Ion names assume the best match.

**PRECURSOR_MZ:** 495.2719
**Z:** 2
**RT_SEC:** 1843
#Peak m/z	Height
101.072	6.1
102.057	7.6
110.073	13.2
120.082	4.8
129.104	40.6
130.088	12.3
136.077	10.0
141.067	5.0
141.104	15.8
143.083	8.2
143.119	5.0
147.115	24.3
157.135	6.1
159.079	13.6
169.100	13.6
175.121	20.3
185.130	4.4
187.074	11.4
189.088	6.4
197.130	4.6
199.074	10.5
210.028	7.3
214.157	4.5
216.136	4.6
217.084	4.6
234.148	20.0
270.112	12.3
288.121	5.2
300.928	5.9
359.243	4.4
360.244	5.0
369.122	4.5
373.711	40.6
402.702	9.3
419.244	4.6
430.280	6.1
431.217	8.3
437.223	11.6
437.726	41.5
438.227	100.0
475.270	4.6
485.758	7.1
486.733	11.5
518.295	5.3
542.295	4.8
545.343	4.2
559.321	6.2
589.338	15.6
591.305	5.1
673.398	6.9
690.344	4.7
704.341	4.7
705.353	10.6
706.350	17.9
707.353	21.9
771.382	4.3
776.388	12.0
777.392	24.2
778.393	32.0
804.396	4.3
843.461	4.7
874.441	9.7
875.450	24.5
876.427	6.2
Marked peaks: 129.104 y1-H2O, 147.115 y1, 234.148 y2, 589.338 y6, 130.088 y1-NH3, 270.112 b3-H2O, 199.074 b2-H2O, 189.088 a2, 518.295 y5, 288.121 b3, 216.136 y2-H2O, 217.084 b2
Possible sequences:
* DTAIAAVNSK (confident)
Elemental formula: C41H72N12O16; Calculated monoisotopic mass: 988.5189 Da; Backbone bonds with an ion: 6 of 9; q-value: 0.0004; Neutral mass: 988.529 Da

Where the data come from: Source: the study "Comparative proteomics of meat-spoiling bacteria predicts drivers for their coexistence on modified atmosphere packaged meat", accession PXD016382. Proteins were proteolysed with trypsin. MS instrument: Q Exactive HF-X | fragmentation: HCD.